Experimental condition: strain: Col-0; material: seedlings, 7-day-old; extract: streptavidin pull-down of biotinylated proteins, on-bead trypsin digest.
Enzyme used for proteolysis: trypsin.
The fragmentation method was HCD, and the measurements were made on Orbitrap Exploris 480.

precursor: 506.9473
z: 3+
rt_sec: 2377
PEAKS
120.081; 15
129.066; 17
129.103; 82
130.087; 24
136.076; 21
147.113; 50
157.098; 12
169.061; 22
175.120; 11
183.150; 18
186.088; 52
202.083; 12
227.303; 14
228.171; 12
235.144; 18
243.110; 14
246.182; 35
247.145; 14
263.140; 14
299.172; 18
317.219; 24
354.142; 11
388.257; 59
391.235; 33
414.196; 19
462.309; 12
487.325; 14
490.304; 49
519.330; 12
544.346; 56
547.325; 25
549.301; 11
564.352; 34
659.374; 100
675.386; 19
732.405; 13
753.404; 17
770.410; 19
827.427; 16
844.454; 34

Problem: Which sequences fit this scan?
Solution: KVYVGQGQDGVAAVK
Estimated confidence: 99%

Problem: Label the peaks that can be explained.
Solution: 659.374 is y7+; 129.103 is y1-H2O+; 388.257 is y4+; 544.346 is y6+; 186.088 is internal GQ; 147.113 is y1+; 490.304 is b4+; 246.182 is y2+; 844.454 is y9+; 391.235 is b3+; 547.325 is b5+; 130.087 is y1-NH3+; 317.219 is y3+; 136.076 is imm(Y); 770.410 is y8-NH3+; 675.386 is b6+; 299.172 is internal GVAA; 235.144 is internal VY-CO; 827.427 is y9-NH3+; 263.140 is internal VY; 243.110 is internal GQG; 487.325 is y5+; 732.405 is b7+; 228.171 is b2+; 157.098 is internal VG; 462.309 is a4+; 519.330 is a5+

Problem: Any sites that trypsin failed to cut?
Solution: The chain stayed uncut after K1, which makes 1.

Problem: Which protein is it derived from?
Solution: Jacalin-related lectin 34 (JAL34, O04310), residues 430 to 444; number of other genes with the same peptide: 3.

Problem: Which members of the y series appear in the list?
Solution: y1, y2, y3, y4, y5, y6, y7 and y9.

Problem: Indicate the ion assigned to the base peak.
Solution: At m/z 659.374: y7+, corresponding to the last 7 residues (DGVAAVK), charge 1+.